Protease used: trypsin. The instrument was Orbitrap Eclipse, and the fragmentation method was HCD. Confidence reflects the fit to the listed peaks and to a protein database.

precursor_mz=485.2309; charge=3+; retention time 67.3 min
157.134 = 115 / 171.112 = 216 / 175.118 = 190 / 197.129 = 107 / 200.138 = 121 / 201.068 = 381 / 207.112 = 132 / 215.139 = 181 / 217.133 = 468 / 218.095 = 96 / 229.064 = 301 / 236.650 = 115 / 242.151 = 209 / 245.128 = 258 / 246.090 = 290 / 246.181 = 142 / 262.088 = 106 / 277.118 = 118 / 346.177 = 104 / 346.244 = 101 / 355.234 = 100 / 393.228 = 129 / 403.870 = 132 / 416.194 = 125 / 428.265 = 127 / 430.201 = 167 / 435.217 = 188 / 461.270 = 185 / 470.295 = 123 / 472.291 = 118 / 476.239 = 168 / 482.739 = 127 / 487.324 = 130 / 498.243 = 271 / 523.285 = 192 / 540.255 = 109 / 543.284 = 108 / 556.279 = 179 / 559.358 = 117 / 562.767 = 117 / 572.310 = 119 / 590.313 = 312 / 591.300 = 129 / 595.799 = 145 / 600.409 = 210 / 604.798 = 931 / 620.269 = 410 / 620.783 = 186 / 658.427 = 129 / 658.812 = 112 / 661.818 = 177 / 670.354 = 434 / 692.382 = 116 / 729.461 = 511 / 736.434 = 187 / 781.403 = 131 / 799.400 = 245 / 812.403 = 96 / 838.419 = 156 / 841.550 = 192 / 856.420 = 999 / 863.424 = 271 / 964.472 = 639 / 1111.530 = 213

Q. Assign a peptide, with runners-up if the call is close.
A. MNPFTC(cam)LEDAKK
ID confidence: secure, 99%

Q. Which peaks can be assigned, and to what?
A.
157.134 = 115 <?> / 171.112 = 216 <?> / 175.118 = 190 <?> / 197.129 = 107 <?> / 200.138 = 121 <?> / 201.068 = 381 <?> / 207.112 = 132 <?> / 215.139 = 181 <?> / 217.133 = 468 <?> / 218.095 = 96 <a2> / 229.064 = 301 <b2-NH3> / 236.650 = 115 <?> / 242.151 = 209 <?> / 245.128 = 258 <?> / 246.090 = 290 <b2> / 246.181 = 142 <?> / 262.088 = 106 <?> / 277.118 = 118 <?> / 346.177 = 104 <internal-PFT> / 346.244 = 101 <y3> / 355.234 = 100 <?> / 393.228 = 129 <?> / 403.870 = 132 <?> / 416.194 = 125 <?> / 428.265 = 127 <?> / 430.201 = 167 <?> / 435.217 = 188 <?> / 461.270 = 185 <y4> / 470.295 = 123 <?> / 472.291 = 118 <?> / 476.239 = 168 <?> / 482.739 = 127 <y8^2> / 487.324 = 130 <?> / 498.243 = 271 <?> / 523.285 = 192 <?> / 540.255 = 109 <?> / 543.284 = 108 <?> / 556.279 = 179 <y9^2> / 559.358 = 117 <?> / 562.767 = 117 <?> / 572.310 = 119 <?> / 590.313 = 312 <y5> / 591.300 = 129 <?> / 595.799 = 145 <y10-H2O^2> / 600.409 = 210 <?> / 604.798 = 931 <y10^2> / 620.269 = 410 <?> / 620.783 = 186 <?> / 658.427 = 129 <?> / 658.812 = 112 <?> / 661.818 = 177 <y11^2> / 670.354 = 434 <?> / 692.382 = 116 <?> / 729.461 = 511 <?> / 736.434 = 187 <?> / 781.403 = 131 <?> / 799.400 = 245 <?> / 812.403 = 96 <?> / 838.419 = 156 <?> / 841.550 = 192 <?> / 856.420 = 999 <?> / 863.424 = 271 <y7> / 964.472 = 639 <y8> / 1111.530 = 213 <y9>

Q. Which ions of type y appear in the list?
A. y3, y4, y5, y7, y8, y9, y10 and y11.